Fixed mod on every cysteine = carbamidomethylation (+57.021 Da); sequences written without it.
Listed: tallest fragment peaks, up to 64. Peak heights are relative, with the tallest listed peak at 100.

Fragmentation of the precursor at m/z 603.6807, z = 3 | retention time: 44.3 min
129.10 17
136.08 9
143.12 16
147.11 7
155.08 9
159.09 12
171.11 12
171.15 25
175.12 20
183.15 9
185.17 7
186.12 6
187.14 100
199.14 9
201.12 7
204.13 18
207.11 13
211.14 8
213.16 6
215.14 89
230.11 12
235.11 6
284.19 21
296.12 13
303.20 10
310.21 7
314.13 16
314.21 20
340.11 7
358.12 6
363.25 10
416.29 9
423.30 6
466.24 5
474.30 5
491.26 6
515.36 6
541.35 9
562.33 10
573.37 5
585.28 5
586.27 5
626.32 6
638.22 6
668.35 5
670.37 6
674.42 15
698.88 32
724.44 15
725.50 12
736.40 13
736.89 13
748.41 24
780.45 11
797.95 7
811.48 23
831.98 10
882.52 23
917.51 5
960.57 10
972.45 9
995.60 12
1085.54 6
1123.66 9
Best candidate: TLVVGSEGALAHTVVSLR
Estimated probability: 99%
Next best: none
Molecular formula: C79H137N23O25; Mass error: +2.6 ppm; Explained intensity: 52%; Bonds covered: 12 of 17; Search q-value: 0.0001; Species: Myxococcus xanthus
Peak annotations:
129.10 17 ?
136.08 9 ?
143.12 16 ?
147.11 7 ?
155.08 9 ?
159.09 12 ?
171.11 12 ?
171.15 25 internal VV-CO
175.12 20 y1
183.15 9 ?
185.17 7 internal LV-CO
186.12 6 ?
187.14 100 a2
199.14 9 internal VV
201.12 7 internal TV
204.13 18 ?
207.11 13 ?
211.14 8 ?
213.16 6 internal LV
215.14 89 b2
230.11 12 ?
235.11 6 ?
284.19 21 ?
296.12 13 ?
303.20 10 ?
310.21 7 ?
314.13 16 ?
314.21 20 b3
340.11 7 ?
358.12 6 ?
363.25 10 ?
416.29 9 ?
423.30 6 ?
466.24 5 ?
474.30 5 y4
491.26 6 ?
515.36 6 ?
541.35 9 ?
562.33 10 y11++
573.37 5 y5
585.28 5 ?
586.27 5 ?
626.32 6 ?
638.22 6 ?
668.35 5 ?
670.37 6 y13++
674.42 15 y6
698.88 32 y14++
724.44 15 ?
725.50 12 ?
736.40 13 ?
736.89 13 ?
748.41 24 y15++
780.45 11 ?
797.95 7 y16++
811.48 23 y7
831.98 10 ?
882.52 23 y8
917.51 5 ?
960.57 10 ?
972.45 9 ?
995.60 12 y9
1085.54 6 ?
1123.66 9 y11
Probably co-isolated: FSQPRPDGSLPIVLVGK, 3+, precursor 604.01. Ions: 147.11 [y1] | 204.13 [y2] | 235.11 [b2] | 303.20 [y3] | 416.29 [y4] | 515.36 [y5] | 972.45 [b9] | 1085.54 [b10]

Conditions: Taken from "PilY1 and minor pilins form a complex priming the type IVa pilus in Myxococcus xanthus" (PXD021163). Organism of origin: Myxococcus xanthus DK 1622. Cleavage enzyme: trypsin. Which instrument? Q Exactive.